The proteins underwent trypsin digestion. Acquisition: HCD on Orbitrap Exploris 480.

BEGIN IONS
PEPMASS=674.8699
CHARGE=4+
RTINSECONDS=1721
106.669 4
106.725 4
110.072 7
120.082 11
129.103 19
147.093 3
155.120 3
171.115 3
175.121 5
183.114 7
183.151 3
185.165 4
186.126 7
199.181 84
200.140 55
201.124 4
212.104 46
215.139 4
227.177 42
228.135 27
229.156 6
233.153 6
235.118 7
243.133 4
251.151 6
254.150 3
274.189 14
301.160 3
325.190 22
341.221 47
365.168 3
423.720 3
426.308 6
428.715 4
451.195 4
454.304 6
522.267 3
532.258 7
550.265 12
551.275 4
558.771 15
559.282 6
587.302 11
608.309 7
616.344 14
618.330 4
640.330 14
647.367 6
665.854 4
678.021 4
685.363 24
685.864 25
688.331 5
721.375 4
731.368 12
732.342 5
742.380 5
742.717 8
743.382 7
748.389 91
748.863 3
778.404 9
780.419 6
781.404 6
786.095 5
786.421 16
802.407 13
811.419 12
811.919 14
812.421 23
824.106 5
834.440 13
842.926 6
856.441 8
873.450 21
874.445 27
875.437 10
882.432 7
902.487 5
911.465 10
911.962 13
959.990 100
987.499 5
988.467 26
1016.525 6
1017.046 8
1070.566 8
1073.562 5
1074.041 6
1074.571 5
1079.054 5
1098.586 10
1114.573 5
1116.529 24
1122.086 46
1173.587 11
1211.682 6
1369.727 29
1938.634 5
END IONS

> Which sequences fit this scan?
LLNIPNIPHESVPVGKDAADNVEVR
Reliability: 99%

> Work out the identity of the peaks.
110.07 H immonium, 175.12 y1, 186.13 int. GK, 199.18 a2, 200.14 int. LN-CO, 212.10 int. PN, 227.18 b2, 228.14 int. LN, 235.12 int. PH, 254.15 int. PVG, 274.19 y2, 325.19 int. NIP, 341.22 b3, 426.31 a4, 428.72 y8-NH3++, 451.20 int. PHES, 454.30 b4, 550.27 y10-NH3++, 587.30 y11++, 616.34 y5, 618.33 y23++++, 640.33 y18+++, 678.02 y19+++, 685.36 y13++, 685.86 y13++ isotope, 731.37 y6, 748.39 y21+++, 778.40 y15++, 786.10 y22+++, 802.41 y7, 824.11 y23+++, 842.93 y16++, 873.45 y8, 911.47 y17++, 911.96 y17++ isotope, 959.99 y18++, 988.47 y9, 1016.53 y19++, 1073.56 y20++, 1122.09 y21++, 1173.59 y11, 1369.73 y13